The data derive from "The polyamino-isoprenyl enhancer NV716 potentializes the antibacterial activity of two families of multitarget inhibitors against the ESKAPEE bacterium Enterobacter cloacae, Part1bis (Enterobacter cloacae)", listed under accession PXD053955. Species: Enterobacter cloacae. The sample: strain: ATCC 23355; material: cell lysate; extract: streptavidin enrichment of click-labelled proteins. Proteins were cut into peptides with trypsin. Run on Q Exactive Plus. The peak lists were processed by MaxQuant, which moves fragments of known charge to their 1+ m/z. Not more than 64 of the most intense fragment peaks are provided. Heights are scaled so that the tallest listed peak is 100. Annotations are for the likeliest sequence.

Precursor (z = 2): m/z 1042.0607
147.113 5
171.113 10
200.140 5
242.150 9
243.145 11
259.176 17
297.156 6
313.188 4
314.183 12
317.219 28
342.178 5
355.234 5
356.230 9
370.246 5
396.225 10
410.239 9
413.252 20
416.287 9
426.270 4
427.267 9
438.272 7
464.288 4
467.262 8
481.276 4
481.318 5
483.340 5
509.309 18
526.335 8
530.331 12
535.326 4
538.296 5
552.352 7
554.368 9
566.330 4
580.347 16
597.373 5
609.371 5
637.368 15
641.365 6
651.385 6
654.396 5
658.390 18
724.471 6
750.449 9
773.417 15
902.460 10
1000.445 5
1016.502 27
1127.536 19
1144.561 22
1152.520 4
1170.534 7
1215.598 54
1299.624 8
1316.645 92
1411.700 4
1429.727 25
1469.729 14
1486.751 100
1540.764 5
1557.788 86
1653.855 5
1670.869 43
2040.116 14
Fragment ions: none made
Interpretation: unassigned
Precursor neutral mass: 2082.107 Da